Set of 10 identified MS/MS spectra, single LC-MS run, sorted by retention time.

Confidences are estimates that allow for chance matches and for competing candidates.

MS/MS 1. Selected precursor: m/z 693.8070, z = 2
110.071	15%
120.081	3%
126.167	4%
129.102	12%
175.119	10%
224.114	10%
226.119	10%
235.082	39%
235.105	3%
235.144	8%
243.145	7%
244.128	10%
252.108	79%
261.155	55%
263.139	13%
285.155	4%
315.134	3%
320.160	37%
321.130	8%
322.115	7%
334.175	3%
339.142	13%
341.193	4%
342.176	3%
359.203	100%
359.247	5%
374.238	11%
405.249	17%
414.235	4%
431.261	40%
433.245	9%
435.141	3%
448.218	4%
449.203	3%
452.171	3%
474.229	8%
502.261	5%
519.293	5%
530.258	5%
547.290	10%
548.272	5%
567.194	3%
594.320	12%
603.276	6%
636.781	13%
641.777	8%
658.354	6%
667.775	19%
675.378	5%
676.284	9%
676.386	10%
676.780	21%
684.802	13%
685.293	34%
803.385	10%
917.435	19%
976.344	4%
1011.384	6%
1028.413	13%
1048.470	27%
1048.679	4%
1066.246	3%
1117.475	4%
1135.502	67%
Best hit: NHSMNSLEDPSR
Confidence: 99%
Mods: none
Formula: C54H87N19O22S
Peak labels:
mz,ion
175.119,y1
359.203,y3
474.229,y4
603.276,y5
803.385,y7
917.435,y8
1048.470,y9
1135.502,y10
636.781,y11 2+
252.108,b2
339.142,b3
1028.413,b9
341.193,y3-H2O
342.176,y3-NH3
235.082,b2-NH3
321.130,b3-H2O
322.115,b3-NH3
452.171,b4-H2O
567.194,b5-NH3
1011.384,b9-NH3
224.114,a2
684.802,parent-H2O 2+
685.293,parent-NH3 2+
110.071,H immonium

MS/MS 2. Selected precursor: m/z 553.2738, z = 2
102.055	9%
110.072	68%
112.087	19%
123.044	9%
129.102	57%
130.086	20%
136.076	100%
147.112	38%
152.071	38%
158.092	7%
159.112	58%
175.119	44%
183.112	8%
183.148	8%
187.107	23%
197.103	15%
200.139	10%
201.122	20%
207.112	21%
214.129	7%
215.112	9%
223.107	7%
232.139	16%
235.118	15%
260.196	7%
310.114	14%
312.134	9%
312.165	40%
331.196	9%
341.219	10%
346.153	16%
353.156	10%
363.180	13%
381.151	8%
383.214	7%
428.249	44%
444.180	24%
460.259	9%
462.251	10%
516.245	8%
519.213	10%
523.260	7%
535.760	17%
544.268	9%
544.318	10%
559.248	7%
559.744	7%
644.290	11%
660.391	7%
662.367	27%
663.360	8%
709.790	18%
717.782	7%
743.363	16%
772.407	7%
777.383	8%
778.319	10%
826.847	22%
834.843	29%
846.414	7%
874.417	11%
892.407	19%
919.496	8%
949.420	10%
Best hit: GRDDSLVMGR
Confidence: 99%
Mods: none
Formula: C43H76N16O16S
Peak labels:
mz,ion
175.119,y1
232.139,y2
363.180,y3
462.251,y4
662.367,y6
777.383,y7
892.407,y8
214.129,b2
444.180,b4
644.290,b6
743.363,b7
874.417,b8
158.092,y1-NH3
215.112,y2-NH3
346.153,y3-NH3
516.245,y9-NH3 2+
197.103,b2-NH3
312.134,b3-NH3
846.414,a8
544.268,parent-H2O 2+
112.087,R-NH3 immonium

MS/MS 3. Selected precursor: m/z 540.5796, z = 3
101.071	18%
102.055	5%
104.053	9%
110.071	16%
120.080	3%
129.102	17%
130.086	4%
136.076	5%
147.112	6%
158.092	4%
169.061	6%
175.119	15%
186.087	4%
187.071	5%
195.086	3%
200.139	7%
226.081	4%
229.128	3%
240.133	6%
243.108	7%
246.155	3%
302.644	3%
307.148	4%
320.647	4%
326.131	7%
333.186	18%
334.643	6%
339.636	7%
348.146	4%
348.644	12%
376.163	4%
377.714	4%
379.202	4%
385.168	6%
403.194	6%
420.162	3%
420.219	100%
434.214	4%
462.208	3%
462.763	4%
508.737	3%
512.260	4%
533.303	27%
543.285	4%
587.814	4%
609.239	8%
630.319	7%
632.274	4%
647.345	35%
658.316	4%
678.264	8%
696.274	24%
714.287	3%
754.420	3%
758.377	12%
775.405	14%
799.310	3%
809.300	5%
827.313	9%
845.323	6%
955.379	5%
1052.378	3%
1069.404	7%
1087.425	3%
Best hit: EGVGHM[+15.9949]SMQNISSAR
Confidence: 99%
Mods: oxidation on M6
Formula: C63H106N22O24S2
Peak labels:
mz,ion
175.119,y1
246.155,y2
333.186,y3
420.219,y4
533.303,y5
647.345,y6
775.405,y7
187.071,b2
714.287,b7
845.323,b8
1087.425,b10
158.092,y1-NH3
229.128,y2-NH3
403.194,y4-NH3
630.319,y6-NH3
758.377,y7-NH3
379.202,y7-H2O 2+
169.061,b2-H2O
462.208,b5-H2O
609.239,b6-H2O
696.274,b7-H2O
348.644,b7-H2O 2+
827.313,b8-H2O
955.379,b9-H2O
102.055,a1
195.086,int GH
243.108,int QN
101.071,Q immonium
104.053,M immonium
110.071,H immonium

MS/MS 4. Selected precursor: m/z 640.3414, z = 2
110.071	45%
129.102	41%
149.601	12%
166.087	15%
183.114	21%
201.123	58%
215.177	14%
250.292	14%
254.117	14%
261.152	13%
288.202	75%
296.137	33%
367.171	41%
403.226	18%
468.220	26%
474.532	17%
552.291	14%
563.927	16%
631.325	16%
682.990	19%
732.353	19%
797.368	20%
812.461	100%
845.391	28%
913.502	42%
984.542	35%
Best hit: GTHATPLAQDIR
Confidence: 90%
Mods: none
Formula: C54H90N18O18
Peak labels:
mz,ion
288.202,y2
403.226,y3
812.461,y7
913.502,y8
984.542,y9
296.137,b3
367.171,b4
468.220,b5
552.291,y10-H2O 2+
631.325,parent-H2O 2+
110.071,H immonium

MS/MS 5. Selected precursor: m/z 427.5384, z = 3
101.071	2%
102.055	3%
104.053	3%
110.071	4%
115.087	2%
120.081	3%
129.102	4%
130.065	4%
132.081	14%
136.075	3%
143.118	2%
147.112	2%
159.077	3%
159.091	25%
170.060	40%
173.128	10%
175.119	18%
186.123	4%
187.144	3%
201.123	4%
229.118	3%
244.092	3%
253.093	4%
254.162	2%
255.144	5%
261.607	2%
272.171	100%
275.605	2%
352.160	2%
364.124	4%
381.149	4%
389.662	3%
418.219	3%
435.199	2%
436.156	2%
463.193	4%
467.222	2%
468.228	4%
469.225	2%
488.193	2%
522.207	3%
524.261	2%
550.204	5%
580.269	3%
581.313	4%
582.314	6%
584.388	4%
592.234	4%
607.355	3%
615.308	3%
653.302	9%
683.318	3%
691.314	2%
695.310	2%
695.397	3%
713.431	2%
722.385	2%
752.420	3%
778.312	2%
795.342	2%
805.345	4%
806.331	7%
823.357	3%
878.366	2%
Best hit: WQDHVEVDPR
Confidence: 90%
Mods: none
Formula: C56H81N17O18
Peak labels:
mz,ion
175.119,y1
272.171,y2
615.308,y5
795.342,b6
254.162,y2-H2O
255.144,y2-NH3
550.204,b4-NH3
275.605,b4-NH3 2+
778.312,b6-NH3
389.662,b6-NH3 2+
201.123,int VE-CO
229.118,int VE
244.092,int QD
253.093,int DH
352.160,int DHV
381.149,int QDH
101.071,Q immonium
102.055,E immonium
110.071,H immonium
159.091,W immonium

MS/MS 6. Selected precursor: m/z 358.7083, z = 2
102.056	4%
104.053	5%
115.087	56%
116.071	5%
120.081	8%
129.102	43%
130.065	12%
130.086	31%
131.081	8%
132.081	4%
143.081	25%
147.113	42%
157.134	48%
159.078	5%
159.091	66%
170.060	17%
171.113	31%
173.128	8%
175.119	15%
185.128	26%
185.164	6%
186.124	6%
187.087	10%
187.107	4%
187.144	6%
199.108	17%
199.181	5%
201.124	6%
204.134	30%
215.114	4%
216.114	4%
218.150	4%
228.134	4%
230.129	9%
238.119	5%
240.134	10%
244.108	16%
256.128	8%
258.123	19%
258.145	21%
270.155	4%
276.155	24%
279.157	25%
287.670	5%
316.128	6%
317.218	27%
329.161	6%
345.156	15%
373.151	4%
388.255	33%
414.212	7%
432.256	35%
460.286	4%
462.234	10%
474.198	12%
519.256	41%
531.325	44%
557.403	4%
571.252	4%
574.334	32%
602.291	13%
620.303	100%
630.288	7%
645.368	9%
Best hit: AAWALGK
Confidence: 99%
Mods: none
Formula: C34H53N9O8
Peak labels:
mz,ion
147.113,y1
204.134,y2
317.218,y3
388.255,y4
574.334,y5
287.670,y5 2+
645.368,y6
143.081,b2
329.161,b3
129.102,y1-H2O
130.086,y1-NH3
186.124,y2-H2O
187.107,y2-NH3
279.157,y5-NH3 2+
115.087,a2
159.091,W immonium

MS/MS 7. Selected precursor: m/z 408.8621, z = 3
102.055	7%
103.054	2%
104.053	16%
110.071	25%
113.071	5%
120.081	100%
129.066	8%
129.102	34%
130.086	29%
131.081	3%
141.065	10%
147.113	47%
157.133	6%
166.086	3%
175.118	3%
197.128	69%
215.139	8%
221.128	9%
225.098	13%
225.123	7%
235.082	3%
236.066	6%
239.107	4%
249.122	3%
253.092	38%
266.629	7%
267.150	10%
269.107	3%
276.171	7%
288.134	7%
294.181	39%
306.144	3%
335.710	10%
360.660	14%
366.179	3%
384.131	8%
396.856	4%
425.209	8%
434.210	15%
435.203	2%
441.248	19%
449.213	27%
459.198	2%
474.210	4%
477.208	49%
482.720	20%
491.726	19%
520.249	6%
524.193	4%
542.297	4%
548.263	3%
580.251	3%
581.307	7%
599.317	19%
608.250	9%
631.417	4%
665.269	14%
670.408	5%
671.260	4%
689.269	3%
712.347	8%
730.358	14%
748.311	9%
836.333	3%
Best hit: ELDHMGTFFK
Confidence: 99%
Mods: none
Formula: C56H81N13O16S
Peak labels:
mz,ion
147.113,y1
294.181,y2
441.248,y3
221.128,y3 2+
542.297,y4
599.317,y5
730.358,y6
434.210,y7 2+
491.726,y8 2+
548.263,y9 2+
129.102,y1-H2O
130.086,y1-NH3
276.171,y2-H2O
581.307,y5-H2O
712.347,y6-H2O
425.209,y7-H2O 2+
482.720,y8-H2O 2+
225.123,b2-H2O
477.208,b4-H2O
239.107,b4-H2O 2+
608.250,b5-H2O
665.269,b6-H2O
102.055,a1
215.139,a2
225.098,int DH-CO
249.122,int TF
253.092,int DH
269.107,int HM
288.134,int GTF-H2O
306.144,int GTF
366.179,int LDH
384.131,int DHM
104.053,M immonium
110.071,H immonium
120.081,F immonium

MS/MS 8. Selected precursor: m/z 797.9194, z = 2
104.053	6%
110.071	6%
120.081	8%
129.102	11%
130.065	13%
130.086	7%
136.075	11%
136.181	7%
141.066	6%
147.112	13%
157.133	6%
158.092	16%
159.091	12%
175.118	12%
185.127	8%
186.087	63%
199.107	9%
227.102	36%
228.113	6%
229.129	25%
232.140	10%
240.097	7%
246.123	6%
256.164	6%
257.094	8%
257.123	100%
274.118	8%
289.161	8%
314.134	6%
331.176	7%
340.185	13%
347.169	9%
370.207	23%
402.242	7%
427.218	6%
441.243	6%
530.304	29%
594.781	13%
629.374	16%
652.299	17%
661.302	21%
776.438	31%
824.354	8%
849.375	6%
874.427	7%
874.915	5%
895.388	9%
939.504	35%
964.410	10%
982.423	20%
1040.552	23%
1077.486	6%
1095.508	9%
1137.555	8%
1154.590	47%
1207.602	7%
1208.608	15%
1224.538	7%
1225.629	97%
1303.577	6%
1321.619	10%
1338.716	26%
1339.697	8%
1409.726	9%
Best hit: NAAIANTYFVGAINR
Confidence: 99%
Mods: none
Formula: C71H111N21O21
Peak labels:
mz,ion
175.118,y1
289.161,y2
402.242,y3
530.304,y5
629.374,y6
776.438,y7
939.504,y8
1040.552,y9
1154.590,y10
1225.629,y11
1338.716,y12
186.087,b2
257.123,b3
370.207,b4
441.243,b5
1137.555,y10-NH3
1208.608,y11-NH3
240.097,b3-NH3
158.092,a2
229.129,a3
157.133,int AI-CO
185.127,int AI
256.164,int AAI
120.081,F immonium
136.075,Y immonium

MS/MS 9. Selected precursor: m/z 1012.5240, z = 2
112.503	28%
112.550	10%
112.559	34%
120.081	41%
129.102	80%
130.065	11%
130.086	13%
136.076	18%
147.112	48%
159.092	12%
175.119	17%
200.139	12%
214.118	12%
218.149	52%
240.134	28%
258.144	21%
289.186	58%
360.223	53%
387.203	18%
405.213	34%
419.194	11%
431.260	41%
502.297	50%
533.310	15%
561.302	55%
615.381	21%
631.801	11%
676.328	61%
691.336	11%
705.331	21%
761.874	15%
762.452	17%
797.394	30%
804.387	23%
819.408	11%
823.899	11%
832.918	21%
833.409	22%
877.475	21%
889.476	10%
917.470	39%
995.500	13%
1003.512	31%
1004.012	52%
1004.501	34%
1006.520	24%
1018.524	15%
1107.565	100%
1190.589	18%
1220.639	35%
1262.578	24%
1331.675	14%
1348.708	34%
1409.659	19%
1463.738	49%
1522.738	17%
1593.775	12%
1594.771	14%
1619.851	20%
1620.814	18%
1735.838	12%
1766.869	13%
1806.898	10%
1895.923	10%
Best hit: KEFGVDQITEDFIAAAAAK
Confidence: 99%
Mods: none
Formula: C91H142N22O30
Peak labels:
mz,ion
147.112,y1
218.149,y2
289.186,y3
360.223,y4
431.260,y5
502.297,y6
615.381,y7
762.452,y8
877.475,y9
1006.520,y10
1107.565,y11
1220.639,y12
1348.708,y13
1463.738,y14
1895.923,y18
258.144,b2
405.213,b3
561.302,b5
676.328,b6
804.387,b7
917.470,b8
1018.524,b9
1262.578,b11
631.801,b11 2+
1409.659,b12
705.331,b12 2+
1522.738,b13
761.874,b13 2+
1593.775,b14
797.394,b14 2+
832.918,b15 2+
1735.838,b16
1806.898,b17
129.102,y1-H2O
130.086,y1-NH3
200.139,y2-H2O
1331.675,y13-NH3
240.134,b2-H2O
387.203,b3-H2O
823.899,b15-H2O 2+
533.310,a5
889.476,a8
1003.512,parent-H2O 2+
1004.012,parent-NH3 2+
214.118,int AAA
419.194,int FGVD
120.081,F immonium
1594.771,b14 iso1

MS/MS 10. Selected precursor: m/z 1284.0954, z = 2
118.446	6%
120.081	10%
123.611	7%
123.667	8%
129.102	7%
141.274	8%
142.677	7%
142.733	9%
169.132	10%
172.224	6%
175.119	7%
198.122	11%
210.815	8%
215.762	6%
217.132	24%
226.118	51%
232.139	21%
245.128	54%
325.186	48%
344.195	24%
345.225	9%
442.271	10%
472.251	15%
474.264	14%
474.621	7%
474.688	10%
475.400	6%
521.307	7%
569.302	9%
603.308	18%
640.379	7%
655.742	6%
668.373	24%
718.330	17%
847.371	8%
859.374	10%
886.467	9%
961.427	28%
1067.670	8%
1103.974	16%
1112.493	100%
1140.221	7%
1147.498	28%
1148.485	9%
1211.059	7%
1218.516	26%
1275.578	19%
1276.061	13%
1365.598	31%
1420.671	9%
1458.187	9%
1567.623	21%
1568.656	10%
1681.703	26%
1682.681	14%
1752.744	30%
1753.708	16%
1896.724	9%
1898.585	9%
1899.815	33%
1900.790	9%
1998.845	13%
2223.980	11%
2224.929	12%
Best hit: FPVPQVFANSDFAWNEDEELGR
Confidence: 99%
Mods: none
Formula: C117H163N29O37
Peak labels:
mz,ion
175.119,y1
232.139,y2
345.225,y3
474.264,y4
603.308,y5
718.330,y6
847.371,y7
961.427,y8
1147.498,y9
1218.516,y10
1365.598,y11
1681.703,y14
1752.744,y15
1899.815,y16
1998.845,y17
2223.980,y19
1112.493,y19 2+
245.128,b2
344.195,b3
569.302,b5
668.373,b6
886.467,b8
1420.671,b13
1103.974,y19-NH3 2+
217.132,a2
640.379,a6
1275.578,parent-NH3 2+
198.122,int PQ-CO
226.118,int PQ
325.186,int VPQ
472.251,int PQVF
521.307,int PVPQV
120.081,F immonium

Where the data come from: Sample species: Marchantia polymorpha. Recorded for this sample: run type: fraction series; material: thallus with rhizoids; pooled conditions: Tak-1, Tak-2, Mpfer-1, Mpmri-1; extract: strong cation exchange fractionation; fraction: SCX fraction 8. Enzyme: trypsin. Spectra were acquired by HCD fragmentation; the instrument was Q Exactive Plus.